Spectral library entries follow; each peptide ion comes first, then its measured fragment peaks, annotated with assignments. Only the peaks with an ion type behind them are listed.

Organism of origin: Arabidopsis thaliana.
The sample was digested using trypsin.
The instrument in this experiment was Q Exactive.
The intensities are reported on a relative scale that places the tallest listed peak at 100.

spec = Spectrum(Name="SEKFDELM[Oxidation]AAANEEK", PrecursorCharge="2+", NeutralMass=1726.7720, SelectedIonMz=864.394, mz=np.array([474.241,492.252,519.240,590.281,607.275,661.314,724.353,732.347,736.313,756.355,815.395,820.870,832.400,849.413,879.393,932.434,992.476,996.431,1121.518,1172.547,1236.544,1319.610,1383.606,1517.677]), rel=np.array([10,20,20,23,13,19,13,38,14,41,19,14,55,13,21,9,34,10,18,44,85,56,100,29]), assignment=["b4-H2O","b4","y4","y5","b5","y6","y13-CH4SO^2","y7","b6","y13^2","y8-CH4SO","y14^2","parent-CH4SO^2","b7","y8","b8-CH4SO","y9","b8","y10","y11-CH4SO","y11","y12-CH4SO","y12","b14-CH4SO"])
Assignment confidence: 0.99

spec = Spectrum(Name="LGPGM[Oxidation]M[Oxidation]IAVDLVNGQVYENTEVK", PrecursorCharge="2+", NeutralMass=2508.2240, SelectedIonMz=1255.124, mz=np.array([476.266,562.237,619.257,633.276,668.342,719.364,732.352,739.377,803.378,838.451,882.425,902.449,981.494,1017.472,1130.571,1138.073,1166.573,1170.075,1229.622,1280.613,1379.686,1492.768,1607.794,1706.858,1777.895]), rel=np.array([3,4,3,3,10,7,10,3,4,5,18,12,8,4,5,25,30,22,6,46,28,32,85,59,100]), assignment=["y4","int(PGM[Oxidation]M[Oxidation]I)","b6","int(PGM[Oxidation]M[Oxidation]IA)","b7-CH4SO","y6","b7","b8-CH4SO","b8","b9-CH4SO","y7","b9","y8","b10","b11","y21-CH4SO^2","y10","y21^2","b12","y11","y12","y13","y14","y15","y16"])
Assignment confidence: 0.98

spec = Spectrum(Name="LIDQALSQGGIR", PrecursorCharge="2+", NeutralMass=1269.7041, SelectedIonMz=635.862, mz=np.array([428.217,456.260,530.308,541.302,600.310,617.338,730.423,801.460,912.493,929.519,1027.524,1044.546]), rel=np.array([5,3,6,5,2,32,38,38,7,21,8,100]), assignment=["int(IDQA)","y9-H2O^2","y5","b5","y6-NH3","y6","y7","y8","y9-NH3","y9","y10-NH3","y10"])
Assignment confidence: 0.99